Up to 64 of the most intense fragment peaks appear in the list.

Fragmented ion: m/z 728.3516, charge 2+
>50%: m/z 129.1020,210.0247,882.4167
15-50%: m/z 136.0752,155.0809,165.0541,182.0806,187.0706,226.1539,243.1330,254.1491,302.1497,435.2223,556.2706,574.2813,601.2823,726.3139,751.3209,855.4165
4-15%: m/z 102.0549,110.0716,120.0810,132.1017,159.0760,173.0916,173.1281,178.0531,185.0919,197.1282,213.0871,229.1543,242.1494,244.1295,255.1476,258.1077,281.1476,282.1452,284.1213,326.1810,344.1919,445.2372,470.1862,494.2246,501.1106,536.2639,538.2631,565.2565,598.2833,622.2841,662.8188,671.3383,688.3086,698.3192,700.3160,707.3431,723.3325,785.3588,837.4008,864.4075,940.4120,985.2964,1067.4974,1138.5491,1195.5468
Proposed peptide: GSKATEPPSPDAGEL
Certainty: very strong, 99%
Alternatives: none
Mass error: -0.2 ppm | Backbone bonds with an ion: 10 of 14 | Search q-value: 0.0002 | Protein match: ATP-dependent RNA helicase SUPV3L1, mitochondrial (SUPV3L1, Q8IYB8) | Protein positions: 717-731 | Neutral mass: 1454.689 Da | Stretches of unproven order: G1-A4, P10-D11
Fragment annotation: 132.1017 y1 +L, 601.2823 y6, 688.3086 y7 +S, 785.3588 y8 +P, 882.4167 y9 +P, 344.1919 b4, 445.2372 b5 +T, 574.2813 b6 +E, 671.3383 b7 +P, 855.4165 b9 +PS, 1067.4974 b11 +PD, 1138.5491 b12 +A, 1195.5468 b13 +G, 598.2833 b13 2+, 243.1330 y2-H2O, 864.4075 y9-H2O, 255.1476 b3-H2O, 326.1810 b4-H2O, 556.2706 b6-H2O, 837.4008 b9-H2O, 258.1077 int(AGE), 282.1452 int(PPS), 284.1213 int(PDA), 470.1862 int(PDAGE), 494.2246 int(PPSPD), 565.2565 int(PPSPDA), 102.0549 immonium E

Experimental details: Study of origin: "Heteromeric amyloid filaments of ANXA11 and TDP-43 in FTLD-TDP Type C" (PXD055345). Sample species: Homo sapiens. Conditions of this sample: material: prefrontal cortex, sarkosyl-insoluble filament extract; clinical group: FTLD-TDP type C; extract: sarkosyl-insoluble, chymotrypsin digest; fraction: 1. Enzyme: chymotrypsin. Peptides were fragmented with HCD and the spectra were recorded on Q Exactive Plus.